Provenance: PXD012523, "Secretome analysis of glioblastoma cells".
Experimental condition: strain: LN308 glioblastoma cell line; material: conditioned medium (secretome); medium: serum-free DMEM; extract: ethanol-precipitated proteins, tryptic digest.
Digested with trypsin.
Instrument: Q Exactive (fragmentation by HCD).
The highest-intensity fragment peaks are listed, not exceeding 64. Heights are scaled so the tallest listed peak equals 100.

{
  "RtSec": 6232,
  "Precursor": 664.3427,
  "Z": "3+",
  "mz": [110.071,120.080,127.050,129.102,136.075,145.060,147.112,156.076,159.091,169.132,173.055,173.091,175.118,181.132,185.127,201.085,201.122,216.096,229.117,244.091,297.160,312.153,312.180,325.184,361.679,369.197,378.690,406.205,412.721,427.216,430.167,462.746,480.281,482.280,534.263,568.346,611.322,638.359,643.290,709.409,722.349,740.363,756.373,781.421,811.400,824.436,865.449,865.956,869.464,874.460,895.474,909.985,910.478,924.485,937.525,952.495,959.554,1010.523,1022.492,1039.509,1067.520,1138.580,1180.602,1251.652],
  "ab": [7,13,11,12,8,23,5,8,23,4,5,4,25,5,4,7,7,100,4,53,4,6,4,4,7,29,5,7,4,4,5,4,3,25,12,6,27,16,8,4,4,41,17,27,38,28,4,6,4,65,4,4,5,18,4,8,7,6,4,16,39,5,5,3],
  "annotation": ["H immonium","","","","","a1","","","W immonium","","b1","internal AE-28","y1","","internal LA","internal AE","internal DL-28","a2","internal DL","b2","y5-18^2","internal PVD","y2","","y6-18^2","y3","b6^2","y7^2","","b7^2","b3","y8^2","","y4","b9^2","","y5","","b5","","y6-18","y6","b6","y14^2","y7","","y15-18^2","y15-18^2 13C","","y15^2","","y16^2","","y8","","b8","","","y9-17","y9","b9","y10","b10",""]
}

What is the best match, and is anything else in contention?
[+57.0215]-DAWGRLPVDLAEELGHR (fairly high, 85%); or other (very low, 15%)

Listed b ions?
b1, b2, b3, b5, b6, b7, b8, b9 and b10.